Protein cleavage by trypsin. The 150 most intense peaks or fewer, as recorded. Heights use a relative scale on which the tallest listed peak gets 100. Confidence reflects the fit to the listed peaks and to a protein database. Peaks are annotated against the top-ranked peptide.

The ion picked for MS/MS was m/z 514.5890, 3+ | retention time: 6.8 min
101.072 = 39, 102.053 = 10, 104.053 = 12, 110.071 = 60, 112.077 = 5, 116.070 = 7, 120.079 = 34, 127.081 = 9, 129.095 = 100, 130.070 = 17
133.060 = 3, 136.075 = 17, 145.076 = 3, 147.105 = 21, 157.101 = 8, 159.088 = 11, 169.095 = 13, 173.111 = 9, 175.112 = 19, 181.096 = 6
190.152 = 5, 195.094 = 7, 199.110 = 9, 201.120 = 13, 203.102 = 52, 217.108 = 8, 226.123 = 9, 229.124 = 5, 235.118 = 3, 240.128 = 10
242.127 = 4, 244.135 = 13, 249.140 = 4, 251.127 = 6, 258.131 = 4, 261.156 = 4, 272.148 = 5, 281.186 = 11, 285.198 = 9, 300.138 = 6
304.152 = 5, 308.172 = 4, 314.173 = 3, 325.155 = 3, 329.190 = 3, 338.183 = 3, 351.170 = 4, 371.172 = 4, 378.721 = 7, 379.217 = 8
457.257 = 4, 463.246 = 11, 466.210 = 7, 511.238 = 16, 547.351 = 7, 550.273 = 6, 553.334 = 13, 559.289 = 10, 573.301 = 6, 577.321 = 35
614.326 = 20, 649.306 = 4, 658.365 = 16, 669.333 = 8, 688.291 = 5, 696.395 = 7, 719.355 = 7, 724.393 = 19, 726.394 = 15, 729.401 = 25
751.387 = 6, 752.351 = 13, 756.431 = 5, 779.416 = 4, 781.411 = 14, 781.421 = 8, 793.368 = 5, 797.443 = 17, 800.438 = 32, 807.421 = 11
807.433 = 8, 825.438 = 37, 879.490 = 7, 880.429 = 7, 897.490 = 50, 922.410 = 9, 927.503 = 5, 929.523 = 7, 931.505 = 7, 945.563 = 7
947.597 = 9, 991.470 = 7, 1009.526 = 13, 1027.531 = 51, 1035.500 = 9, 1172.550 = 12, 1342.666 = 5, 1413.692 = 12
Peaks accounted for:
mz,ion
261.16,y2
793.37,y7
922.41,y8
1035.50,y9
1172.55,y10
1342.67,y12
1413.69,y13
101.07,a2
110.07,Imm-H
Best hit: GAAGIHIEDQTSTNK
Est. probability: 90%
Close rivals: none in contention
Calculated monoisotopic mass: 1540.7481 Da
Error: -1.9 ppm
Share of listed intensity explained: 12%
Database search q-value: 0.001
Precursor neutral mass: 1540.745 Da